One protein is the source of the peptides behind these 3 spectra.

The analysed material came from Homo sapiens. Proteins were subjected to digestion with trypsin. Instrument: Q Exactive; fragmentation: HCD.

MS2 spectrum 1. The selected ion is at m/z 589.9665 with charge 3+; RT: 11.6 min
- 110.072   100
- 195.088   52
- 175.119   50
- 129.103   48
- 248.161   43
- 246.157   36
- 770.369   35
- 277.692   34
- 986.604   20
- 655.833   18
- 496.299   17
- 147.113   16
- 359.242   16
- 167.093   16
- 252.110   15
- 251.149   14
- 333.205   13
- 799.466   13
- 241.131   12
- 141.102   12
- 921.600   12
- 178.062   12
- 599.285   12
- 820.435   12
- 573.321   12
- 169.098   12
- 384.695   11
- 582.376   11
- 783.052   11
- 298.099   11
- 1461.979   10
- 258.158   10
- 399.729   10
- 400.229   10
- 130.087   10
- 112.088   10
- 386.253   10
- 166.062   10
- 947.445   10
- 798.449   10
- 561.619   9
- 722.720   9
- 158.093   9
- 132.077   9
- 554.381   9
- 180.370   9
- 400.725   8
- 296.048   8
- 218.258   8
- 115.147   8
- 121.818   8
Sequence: TRKPVTDAENC[+57.0215]HLAR (99%)
Fragment ions: {"imm(H)": 110.072, "imm(R-17)": 112.088, "y1-17": 158.093, "y1": 175.119, "b2-17": 241.131, "y2": 246.157, "b2": 258.158, "b6-18^2+": 333.205, "y3": 359.242, "b3": 386.253, "b7^2+": 399.729, "b7^2+ isotope": 400.229, "y4": 496.299, "a5": 554.381, "b5": 582.376, "y6": 770.369, "b7": 798.449}

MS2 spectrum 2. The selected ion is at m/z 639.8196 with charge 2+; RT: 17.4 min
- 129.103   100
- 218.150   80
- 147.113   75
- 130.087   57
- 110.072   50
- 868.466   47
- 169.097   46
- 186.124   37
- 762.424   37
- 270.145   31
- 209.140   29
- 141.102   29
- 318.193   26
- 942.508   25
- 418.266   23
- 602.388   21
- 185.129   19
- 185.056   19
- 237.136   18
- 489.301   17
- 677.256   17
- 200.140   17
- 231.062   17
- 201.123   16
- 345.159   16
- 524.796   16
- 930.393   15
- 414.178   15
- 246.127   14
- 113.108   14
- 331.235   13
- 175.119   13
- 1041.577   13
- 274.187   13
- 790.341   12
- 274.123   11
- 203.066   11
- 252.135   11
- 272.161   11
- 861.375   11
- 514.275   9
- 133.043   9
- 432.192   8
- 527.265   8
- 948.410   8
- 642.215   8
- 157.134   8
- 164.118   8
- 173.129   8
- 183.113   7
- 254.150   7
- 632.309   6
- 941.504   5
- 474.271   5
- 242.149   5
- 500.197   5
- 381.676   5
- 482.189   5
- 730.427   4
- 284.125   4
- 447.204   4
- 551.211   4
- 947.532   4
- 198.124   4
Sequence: DDTK[+57.0215]C[+57.0215]LASIAK (90%)
Fragment ions: {"y1-18": 129.103, "y1-17": 130.087, "imm(C(cam))": 133.043, "y1": 147.113, "y2-18": 200.140, "y2-17": 201.123, "a2": 203.066, "y2": 218.150, "b2": 231.062, "internal LAS-18": 254.150, "internal LAS": 272.161, "y3": 331.235, "internal C[+57.0215]LA": 345.159, "y4": 418.266, "internal C[+57.0215]LAS": 432.192, "internal TK[+57.0215]C[+57.0215]": 447.204, "y8^2+": 474.271, "y5": 489.301, "b4-17": 500.197, "y9^2+": 524.796, "y6": 602.388, "b5": 677.256, "y7": 762.424, "b6": 790.341, "b7": 861.375, "b8-18": 930.393, "y8": 947.532, "b8": 948.410}

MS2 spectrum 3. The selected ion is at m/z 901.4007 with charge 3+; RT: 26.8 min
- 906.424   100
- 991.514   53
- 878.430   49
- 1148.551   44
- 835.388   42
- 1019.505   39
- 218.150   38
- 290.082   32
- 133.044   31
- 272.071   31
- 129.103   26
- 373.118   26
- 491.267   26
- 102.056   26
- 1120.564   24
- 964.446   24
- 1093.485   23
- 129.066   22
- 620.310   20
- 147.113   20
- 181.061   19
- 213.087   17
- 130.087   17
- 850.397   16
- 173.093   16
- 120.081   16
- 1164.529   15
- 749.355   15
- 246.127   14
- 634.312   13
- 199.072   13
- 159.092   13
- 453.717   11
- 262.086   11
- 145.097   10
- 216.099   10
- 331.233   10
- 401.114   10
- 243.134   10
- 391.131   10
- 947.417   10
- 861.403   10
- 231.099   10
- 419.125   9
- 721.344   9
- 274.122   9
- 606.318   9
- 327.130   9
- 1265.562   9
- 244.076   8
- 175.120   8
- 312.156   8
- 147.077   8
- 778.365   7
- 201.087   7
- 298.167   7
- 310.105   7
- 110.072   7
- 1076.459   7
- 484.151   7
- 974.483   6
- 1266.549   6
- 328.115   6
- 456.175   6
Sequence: RWSGFSGGAIEC[+57.0215]ETAENTEEC[+57.0215]IAK (99%)
Fragment ions: {"imm(E)": 102.056, "imm(F)": 120.081, "internal GA": 129.066, "y1-18": 129.103, "y1-17": 130.087, "imm(C(cam))": 133.044, "internal TA-28": 145.097, "y1": 147.113, "imm(W)": 159.092, "internal TA": 173.093, "internal AE": 201.087, "internal ET-18": 213.087, "internal NT": 216.099, "y2": 218.150, "internal ET": 231.099, "internal IE": 243.134, "internal C[+57.0215]I-28": 246.127, "internal EC[+57.0215]-28": 262.086, "internal EC[+57.0215]-18": 272.071, "internal C[+57.0215]I": 274.122, "internal EC[+57.0215]": 290.082, "y3": 331.233, "internal C[+57.0215]ET-18": 373.118, "internal C[+57.0215]ET": 391.131, "internal EC[+57.0215]E-18": 401.114, "internal EC[+57.0215]E": 419.125, "b9^2+": 453.717, "y4": 491.267, "a5": 606.318, "y5": 620.310, "b5": 634.312, "b6": 721.344, "y6": 749.355, "b7": 778.365, "b8": 835.388, "y7": 850.397, "a9": 878.430, "b9": 906.424, "y8-17": 947.417, "y8": 964.446, "a10": 991.514, "b10": 1019.505, "y9-17": 1076.459, "y9": 1093.485, "a11": 1120.564, "b11": 1148.551, "y10": 1164.529, "y11": 1265.562}

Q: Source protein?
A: Serotransferrin (TF, Q29443, Bos taurus).

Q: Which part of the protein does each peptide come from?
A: RWSGFSGGAIECETAENTEECIAK (379-402), TRKPVTDAENCHLAR (593-607), DDTKCLASIAK (659-669).

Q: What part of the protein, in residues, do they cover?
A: 7%, that is 50 of 704 residues.